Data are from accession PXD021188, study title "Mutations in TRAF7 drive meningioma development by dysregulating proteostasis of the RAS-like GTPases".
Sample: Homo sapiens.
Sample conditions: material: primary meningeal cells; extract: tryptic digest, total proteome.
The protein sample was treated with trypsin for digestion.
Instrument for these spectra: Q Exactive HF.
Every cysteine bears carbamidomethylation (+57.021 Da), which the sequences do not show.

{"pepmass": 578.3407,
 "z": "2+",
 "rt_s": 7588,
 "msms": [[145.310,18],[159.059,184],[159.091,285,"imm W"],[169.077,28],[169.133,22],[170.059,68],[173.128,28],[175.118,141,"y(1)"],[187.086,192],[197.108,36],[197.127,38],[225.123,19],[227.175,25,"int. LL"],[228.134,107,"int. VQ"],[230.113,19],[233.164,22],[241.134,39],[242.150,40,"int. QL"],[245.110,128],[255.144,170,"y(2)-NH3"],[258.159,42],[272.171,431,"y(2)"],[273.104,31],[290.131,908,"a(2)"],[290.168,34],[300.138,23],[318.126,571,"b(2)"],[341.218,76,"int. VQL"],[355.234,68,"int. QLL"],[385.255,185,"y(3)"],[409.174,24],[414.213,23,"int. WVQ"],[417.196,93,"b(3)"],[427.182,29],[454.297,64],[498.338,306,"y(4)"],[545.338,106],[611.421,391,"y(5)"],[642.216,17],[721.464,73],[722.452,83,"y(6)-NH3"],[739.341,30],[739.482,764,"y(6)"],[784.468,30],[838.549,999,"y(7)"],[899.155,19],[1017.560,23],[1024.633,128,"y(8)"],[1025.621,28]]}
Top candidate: MWVQLLIPR
Probability correct: 0.99
Could also be: none
Modifications: none
Formula: C55H90N14O11S
Monoisotopic mass: 1154.6634 Da
Precursor mass error: +3.0 ppm
Backbone bonds with an ion: 8 of 8
Species: Homo sapiens
Observed mass: 1154.667 Da
Order taken from the database: none